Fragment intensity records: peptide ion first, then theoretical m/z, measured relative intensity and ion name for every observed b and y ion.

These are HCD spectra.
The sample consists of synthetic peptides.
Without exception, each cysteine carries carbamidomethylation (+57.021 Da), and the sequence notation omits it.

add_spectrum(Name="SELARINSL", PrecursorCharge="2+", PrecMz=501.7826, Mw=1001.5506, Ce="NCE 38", mz=np.array([132.102, 217.082, 219.134, 330.166, 333.177, 557.304, 602.362, 670.388, 673.399, 784.431, 786.483, 871.463, 915.526]), i=np.array([17, 57, 15, 5, 2, 16, 12, 3, 73, 13, 100, 3, 3]), annotation=["y1", "b2", "y2", "b3", "y3", "b5", "y5", "b6", "y6", "b7", "y7", "b8", "y8"])

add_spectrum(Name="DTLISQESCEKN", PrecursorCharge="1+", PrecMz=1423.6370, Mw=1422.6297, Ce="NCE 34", mz=np.array([217.082, 261.156, 330.166, 390.198, 443.250, 530.282, 550.229, 637.261, 658.341, 766.304, 787.383, 874.415, 894.362, 981.394, 1034.446, 1094.478, 1163.489, 1207.562, 1291.583, 1308.610]), i=np.array([19, 41, 93, 18, 55, 24, 54, 100, 9, 53, 36, 9, 20, 78, 2, 18, 4, 9, 6, 8]), annotation=["b2", "y2", "b3", "y3", "b4", "b5", "y4", "y5", "b6", "y6", "b7", "b8", "y7", "y8", "b9", "y9", "b10", "y10", "b11", "y11"])

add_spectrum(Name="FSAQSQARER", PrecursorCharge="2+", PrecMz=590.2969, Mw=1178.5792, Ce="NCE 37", mz=np.array([175.119, 235.108, 304.162, 306.145, 330.183, 373.699, 434.203, 437.728, 460.263, 473.247, 503.241, 516.763, 521.235, 531.300, 659.358, 746.390, 874.449, 876.432, 945.486, 1005.475, 1032.518]), i=np.array([100, 69, 27, 8, 6, 17, 9, 17, 4, 49, 3, 72, 3, 13, 9, 36, 10, 27, 17, 36, 8]), annotation=["y1", "b2", "y2", "b3", "y5^2", "y6^2", "b4", "y7^2", "y3", "y8^2", "b9^2", "y9^2", "b5", "y4", "y5", "y6", "y7", "b8", "y8", "b9", "y9"])

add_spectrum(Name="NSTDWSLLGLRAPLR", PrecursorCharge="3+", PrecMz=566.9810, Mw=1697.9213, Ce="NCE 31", mz=np.array([175.119, 202.082, 385.256, 391.753, 418.157, 448.295, 456.293, 504.837, 548.353, 641.393, 698.907, 749.430, 792.946]), i=np.array([10, 20, 2, 8, 3, 10, 3, 16, 73, 100, 87, 97, 23]), annotation=["y1", "b2", "y3", "y7^2", "b4", "y8^2", "y4", "y9^2", "y10^2", "y11^2", "y12^2", "y13^2", "y14^2"])

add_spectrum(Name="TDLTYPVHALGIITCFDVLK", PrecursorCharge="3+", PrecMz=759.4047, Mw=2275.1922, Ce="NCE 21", mz=np.array([147.113, 217.082, 260.197, 330.166, 359.265, 391.199, 431.214, 441.723, 474.292, 498.265, 499.751, 554.807, 556.293, 583.318, 584.803, 594.277, 621.361, 641.346, 697.888, 743.908, 748.411, 781.391, 793.442, 828.427, 841.969, 882.439, 923.500, 959.474, 974.024, 995.523, 998.494, 1009.009, 1030.566, 1088.080, 1108.607, 1111.578, 1165.629, 1168.600, 1278.713, 1281.684, 1349.750]), i=np.array([6, 60, 6, 35, 4, 3, 30, 16, 3, 22, 5, 4, 7, 2, 9, 10, 9, 25, 17, 8, 11, 27, 2, 2, 84, 71, 90, 2, 100, 37, 2, 3, 70, 8, 3, 5, 17, 13, 3, 21, 3]), annotation=["y1", "b2", "y2", "b3", "y3", "y6^2", "b4", "y7^2", "y4", "y8^2", "b9^2", "y9^2", "b10^2", "y10^2", "b11^2", "b5", "y5", "b12^2", "b13^2", "y13^2", "b14^2", "y6", "y14^2", "b15^2", "y15^2", "y7", "y16^2", "b17^2", "y17^2", "y8", "b9", "b18^2", "y18^2", "y19^2", "y9", "b10", "y10", "b11", "y11", "b12", "y12"])

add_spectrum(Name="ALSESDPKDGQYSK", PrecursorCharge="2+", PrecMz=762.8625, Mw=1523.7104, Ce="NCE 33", mz=np.array([147.113, 185.128, 234.145, 272.160, 397.208, 401.203, 461.735, 525.267, 562.765, 582.288, 603.262, 627.286, 670.802, 697.315, 727.344, 825.410, 922.463, 943.437, 1000.458, 1037.490, 1124.522, 1128.517, 1253.564, 1291.580, 1340.596, 1378.612]), i=np.array([8, 27, 17, 12, 9, 3, 22, 2, 8, 16, 8, 6, 40, 12, 11, 4, 100, 4, 1, 7, 15, 5, 5, 2, 17, 1]), annotation=["y1", "b2", "y2", "b3", "y3", "b4", "y8^2", "y4", "y10^2", "y5", "b6", "y11^2", "y12^2", "y6", "y13^2", "y7", "y8", "b9", "b10", "y9", "y10", "b11", "y11", "b12", "y12", "b13"])

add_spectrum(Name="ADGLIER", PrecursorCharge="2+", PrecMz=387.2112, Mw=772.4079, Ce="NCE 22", mz=np.array([175.119, 187.071, 244.093, 265.668, 294.179, 304.162, 351.693, 357.177, 417.246, 530.330, 587.351, 702.378]), i=np.array([9, 36, 17, 1, 2, 21, 2, 9, 100, 9, 84, 22]), annotation=["y1", "b2", "b3", "y4^2", "y5^2", "y2", "y6^2", "b4", "y3", "y4", "y5", "y6"])

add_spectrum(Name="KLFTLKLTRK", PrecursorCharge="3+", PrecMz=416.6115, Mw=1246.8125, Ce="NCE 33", mz=np.array([147.113, 242.186, 259.176, 303.214, 323.224, 366.244, 379.766, 389.255, 404.262, 430.290, 490.302, 503.824, 517.346, 551.361, 560.366, 603.386, 645.441, 731.481, 758.525, 859.572, 1006.641]), i=np.array([2, 7, 5, 3, 9, 4, 8, 31, 35, 17, 6, 27, 100, 6, 26, 7, 46, 9, 20, 25, 4]), annotation=["y1", "b2", "y4^2", "y2", "y5^2", "b6^2", "y6^2", "b3", "y3", "y7^2", "b4", "y8^2", "y4", "b9^2", "y9^2", "b5", "y5", "b6", "y6", "y7", "y8"])